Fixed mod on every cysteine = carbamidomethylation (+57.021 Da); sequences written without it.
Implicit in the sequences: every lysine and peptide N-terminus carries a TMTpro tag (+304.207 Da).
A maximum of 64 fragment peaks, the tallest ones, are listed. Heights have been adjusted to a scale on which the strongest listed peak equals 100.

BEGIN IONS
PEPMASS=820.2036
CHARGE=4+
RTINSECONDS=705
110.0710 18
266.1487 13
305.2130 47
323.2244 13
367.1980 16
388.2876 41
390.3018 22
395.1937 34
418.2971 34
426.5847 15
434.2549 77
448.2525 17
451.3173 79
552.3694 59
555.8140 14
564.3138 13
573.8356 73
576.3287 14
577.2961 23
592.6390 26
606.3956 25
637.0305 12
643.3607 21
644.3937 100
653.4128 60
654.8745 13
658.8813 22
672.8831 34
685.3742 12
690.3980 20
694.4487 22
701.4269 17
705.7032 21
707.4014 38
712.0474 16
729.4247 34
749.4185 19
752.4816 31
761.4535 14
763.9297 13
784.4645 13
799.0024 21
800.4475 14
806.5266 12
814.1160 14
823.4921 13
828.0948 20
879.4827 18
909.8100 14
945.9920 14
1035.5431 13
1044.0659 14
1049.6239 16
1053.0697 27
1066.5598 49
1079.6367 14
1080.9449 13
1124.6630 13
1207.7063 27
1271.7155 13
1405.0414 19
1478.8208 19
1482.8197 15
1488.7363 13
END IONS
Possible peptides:
1. EPLPPIQQHIWNM(ox)LNPPAEVTTK 0.99
Molecular formula: C137[13C]14H239N33[15N]4O41S; Precursor mass error: +0.8 ppm; Explained intensity: 50%; Protein: X-ray repair cross-complementing protein 5 (XRCC5, P13010); Residues: 503-525; Species: Homo sapiens; Measured neutral mass: 3276.785 Da
Fragment ions:
644.3937,b3
451.3173,y1
434.2549,b1
573.8356,y8++
653.4128,y3
552.3694,y2
1066.5598,b15++
305.2130,whole tag
395.1937,PPAE internal
729.4247,b10++
672.8831,b9++
752.4816,y4
1207.7063,b8
879.4827,b12++
110.0710,immonium H
1049.6239,y7
1079.6367,b7
266.1487,PPA internal
564.3138,PPIQQ internal

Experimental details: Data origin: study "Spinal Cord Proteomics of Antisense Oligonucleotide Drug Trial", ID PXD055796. The biological source of the sample is Homo sapiens. Experimental condition: run type: fraction series; material: spinal cord tissue; extract: high-pH reversed-phase peptide fraction; fraction: 25. Protease used: trypsin. Instrument: Orbitrap Astral; fragmentation: HCD.